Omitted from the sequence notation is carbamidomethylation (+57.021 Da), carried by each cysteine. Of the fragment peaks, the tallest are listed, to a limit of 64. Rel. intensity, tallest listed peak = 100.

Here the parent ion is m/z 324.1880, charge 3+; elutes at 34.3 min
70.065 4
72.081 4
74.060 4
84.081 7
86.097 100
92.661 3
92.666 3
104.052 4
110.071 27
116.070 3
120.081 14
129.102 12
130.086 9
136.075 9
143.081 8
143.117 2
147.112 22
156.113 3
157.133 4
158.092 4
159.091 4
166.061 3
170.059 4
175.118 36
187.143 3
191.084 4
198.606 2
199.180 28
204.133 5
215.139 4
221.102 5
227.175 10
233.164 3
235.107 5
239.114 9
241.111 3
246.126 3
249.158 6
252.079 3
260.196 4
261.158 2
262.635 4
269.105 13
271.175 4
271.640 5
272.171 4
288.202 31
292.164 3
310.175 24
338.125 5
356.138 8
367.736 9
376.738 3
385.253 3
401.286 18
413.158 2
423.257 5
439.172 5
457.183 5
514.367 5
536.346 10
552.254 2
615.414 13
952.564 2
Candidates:
* SMHTLLLR (secure, 99%)
Elemental formula: C42H75N13O11S
Calculated monoisotopic mass: 969.5430 Da
Precursor mass error: -0.8 ppm
Intensity explained: 63%
Species: Homo sapiens
Observed mass: 969.542 Da
Residues the ladder does not order: S1-M2
Peak identities: imm T at 74.06, imm L/I at 86.10, imm M at 104.05, imm H at 110.07, y1-NH3 at 158.09, y1 at 175.12, int. TL-CO at 187.14, a2 at 191.08, int. LL-CO at 199.18, int. TL at 215.14, int. HT-H2O at 221.10, int. LL at 227.18, int. HT at 239.11, int. MH-CO at 241.11, int. MH at 269.11, y2-NH3 at 271.18, y2 at 288.20, b3-H2O at 338.13, b3 at 356.14, y6-H2O^2 at 367.74, y6^2 at 376.74, y3 at 401.29, b4-H2O at 439.17, b4 at 457.18, y4 at 514.37, b5-H2O at 552.25, y5 at 615.41

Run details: Sample organism: Homo sapiens. Sample conditions: material: saliva. The proteins underwent trypsin digestion. Mass spectrometer: Q Exactive. Fragmentation method: HCD.